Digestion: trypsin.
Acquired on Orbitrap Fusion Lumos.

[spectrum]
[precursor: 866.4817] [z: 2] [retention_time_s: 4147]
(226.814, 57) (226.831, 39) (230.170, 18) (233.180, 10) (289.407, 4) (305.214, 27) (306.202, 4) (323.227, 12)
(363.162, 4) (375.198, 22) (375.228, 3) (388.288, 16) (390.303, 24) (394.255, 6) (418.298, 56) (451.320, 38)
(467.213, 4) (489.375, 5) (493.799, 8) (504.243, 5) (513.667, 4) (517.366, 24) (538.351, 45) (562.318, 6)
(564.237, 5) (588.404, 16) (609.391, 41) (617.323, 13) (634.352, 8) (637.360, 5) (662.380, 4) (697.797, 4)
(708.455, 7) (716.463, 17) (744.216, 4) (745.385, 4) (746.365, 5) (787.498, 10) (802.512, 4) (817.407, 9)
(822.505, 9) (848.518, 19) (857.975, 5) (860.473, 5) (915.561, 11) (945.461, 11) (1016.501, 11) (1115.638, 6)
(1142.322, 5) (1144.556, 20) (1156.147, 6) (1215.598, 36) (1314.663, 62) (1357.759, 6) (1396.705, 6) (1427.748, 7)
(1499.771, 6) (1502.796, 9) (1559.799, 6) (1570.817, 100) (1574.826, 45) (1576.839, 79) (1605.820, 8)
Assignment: [+304.2071]-IVAQAQAEIEAER
Match confidence: confident
Molecular formula: C68[13C]7H127N19[15N]2O25
Share of listed intensity explained: 37%
Cleavages seen: 10 of 12
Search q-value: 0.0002
Observed mass: 1730.949 Da
Order not fixed by the main ion series: A11-R13
Explained peaks: 305.21 is intact tag, 375.20 is y3, 390.30 is a1, 418.30 is b1, 489.38 is a2, 504.24 is y4, 517.37 is b2, 588.40 is b3, 617.32 is y5, 716.46 is b4, 746.37 is y6, 787.50 is b5, 817.41 is y7, 857.98 is p-NH3++, 915.56 is b6, 945.46 is y8, 1016.50 is y9, 1115.64 is b8, 1144.56 is y10, 1215.60 is y11, 1314.66 is y12, 1357.76 is b10